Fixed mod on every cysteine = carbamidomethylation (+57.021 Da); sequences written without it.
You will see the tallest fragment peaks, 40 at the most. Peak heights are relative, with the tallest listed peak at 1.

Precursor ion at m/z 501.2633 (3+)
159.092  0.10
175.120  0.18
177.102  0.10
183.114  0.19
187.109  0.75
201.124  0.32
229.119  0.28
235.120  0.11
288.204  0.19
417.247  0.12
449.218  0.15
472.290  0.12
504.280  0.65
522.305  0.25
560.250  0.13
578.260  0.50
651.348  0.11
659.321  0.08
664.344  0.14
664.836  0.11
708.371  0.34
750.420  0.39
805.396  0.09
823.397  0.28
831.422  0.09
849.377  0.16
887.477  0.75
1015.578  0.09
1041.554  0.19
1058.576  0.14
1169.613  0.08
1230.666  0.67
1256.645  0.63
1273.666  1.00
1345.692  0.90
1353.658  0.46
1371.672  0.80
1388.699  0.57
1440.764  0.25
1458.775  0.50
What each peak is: 175.120 (y1), 201.124 (a2), 229.119 (b2), 288.204 (y2), 522.305 (y4), 664.344 (b11++), 750.420 (y6), 887.477 (y7), 1041.554 (y8-NH3), 1058.576 (y8), 1169.613 (y9-NH3), 1256.645 (y10-NH3), 1273.666 (y10), 1371.672 (y11-NH3), 1388.699 (y11)
Candidates, best first:
1. LDSQK(carb)HIDFSLR: highly likely, 85%
Modifications: carbamylation on K5
Theoretical neutral mass: 1500.7685 Da
Bond coverage: 8 of 11
From protein: Small ribosomal subunit protein uS4 (RPS9, P46781)
Protein positions: 151-162
Measured neutral mass: 1500.768 Da
Order not shown by the fragments: S3-Q4, I7-D8, F9-S10

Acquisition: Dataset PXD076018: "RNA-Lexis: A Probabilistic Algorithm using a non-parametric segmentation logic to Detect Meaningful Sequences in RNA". The biological source of the sample is Homo sapiens. The sample was digested using trypsin. Which instrument? Orbitrap Exploris 480. Fragments with a clear isotope pattern were recalculated as singly charged ions.